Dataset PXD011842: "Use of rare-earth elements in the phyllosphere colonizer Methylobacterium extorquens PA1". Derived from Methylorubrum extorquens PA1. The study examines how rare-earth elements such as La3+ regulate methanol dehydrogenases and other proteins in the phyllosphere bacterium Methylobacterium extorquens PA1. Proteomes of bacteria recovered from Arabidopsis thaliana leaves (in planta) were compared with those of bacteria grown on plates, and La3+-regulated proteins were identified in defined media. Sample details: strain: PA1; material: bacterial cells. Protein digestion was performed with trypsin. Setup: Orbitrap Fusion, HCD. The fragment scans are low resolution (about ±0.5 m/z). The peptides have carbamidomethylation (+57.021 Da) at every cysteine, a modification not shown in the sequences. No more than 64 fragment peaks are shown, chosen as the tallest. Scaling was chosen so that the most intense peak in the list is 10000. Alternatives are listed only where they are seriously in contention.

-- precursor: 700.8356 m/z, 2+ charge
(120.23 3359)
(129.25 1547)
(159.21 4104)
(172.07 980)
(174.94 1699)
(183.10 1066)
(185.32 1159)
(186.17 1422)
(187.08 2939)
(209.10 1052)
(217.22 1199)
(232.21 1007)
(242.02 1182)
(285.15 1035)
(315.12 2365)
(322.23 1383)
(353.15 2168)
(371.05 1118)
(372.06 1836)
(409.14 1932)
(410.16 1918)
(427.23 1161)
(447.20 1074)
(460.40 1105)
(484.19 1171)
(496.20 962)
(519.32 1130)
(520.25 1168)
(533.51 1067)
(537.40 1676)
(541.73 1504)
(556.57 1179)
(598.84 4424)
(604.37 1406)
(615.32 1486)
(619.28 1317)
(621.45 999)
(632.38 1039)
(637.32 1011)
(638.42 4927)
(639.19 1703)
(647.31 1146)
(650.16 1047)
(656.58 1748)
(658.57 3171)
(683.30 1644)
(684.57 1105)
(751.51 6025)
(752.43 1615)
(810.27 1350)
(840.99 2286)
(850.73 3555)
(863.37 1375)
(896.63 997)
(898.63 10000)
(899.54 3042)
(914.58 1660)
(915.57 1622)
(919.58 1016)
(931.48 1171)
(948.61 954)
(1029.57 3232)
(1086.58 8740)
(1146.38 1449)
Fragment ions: y1 174.94, y2 322.23, y3 409.14, y4 537.40, y5 638.42, y6 751.51, y7 898.63, y8 1029.57, y9 1086.58, b2 187.08, b3 315.12, b4 372.06, b6 650.16, y4-H2O 519.32, y4-NH3 520.25, b6-H2O 632.38, a2 159.21, imm. F 120.23, y6 13C 752.43, y7 13C 899.54
Possible peptides:
#1 DAQGMFLTQSFR	99%
Modified residues: none | Calculated monoisotopic mass: 1399.6554 Da | Explained intensity: 49% | Cleavages seen: 10 of 11 | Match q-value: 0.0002 | Precursor neutral mass: 1399.657 Da | Residues whose order the peaks leave open: D1-A2